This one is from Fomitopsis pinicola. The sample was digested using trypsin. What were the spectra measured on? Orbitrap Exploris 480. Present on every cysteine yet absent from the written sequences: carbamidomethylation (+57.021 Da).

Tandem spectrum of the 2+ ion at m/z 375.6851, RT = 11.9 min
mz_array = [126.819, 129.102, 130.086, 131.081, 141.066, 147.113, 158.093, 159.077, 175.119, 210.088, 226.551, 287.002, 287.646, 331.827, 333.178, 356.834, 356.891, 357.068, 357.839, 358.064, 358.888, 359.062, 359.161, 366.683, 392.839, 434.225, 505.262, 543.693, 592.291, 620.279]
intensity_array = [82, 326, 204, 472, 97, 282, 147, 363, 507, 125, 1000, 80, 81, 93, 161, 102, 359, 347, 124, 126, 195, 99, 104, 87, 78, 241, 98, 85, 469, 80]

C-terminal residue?
K (lysine).

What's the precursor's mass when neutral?
749.356 Da, where the mass equals 2 times (m/z − 1.00728).

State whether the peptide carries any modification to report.
Nope.

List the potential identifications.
{"GTSATGEK": "99%"}

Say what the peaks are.
131.081 a2 | 592.291 y6 | 159.077 b2 | 129.102 y1-H2O | 147.113 y1 | 434.225 y4 | 130.086 y1-NH3 | 333.178 y3 | 505.262 y5 | 141.066 b2-H2O | 366.683 prec-H2O++ | 287.646 y6-H2O++

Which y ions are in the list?
y1, y3, y4, y5 and y6.

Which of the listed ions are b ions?
b2.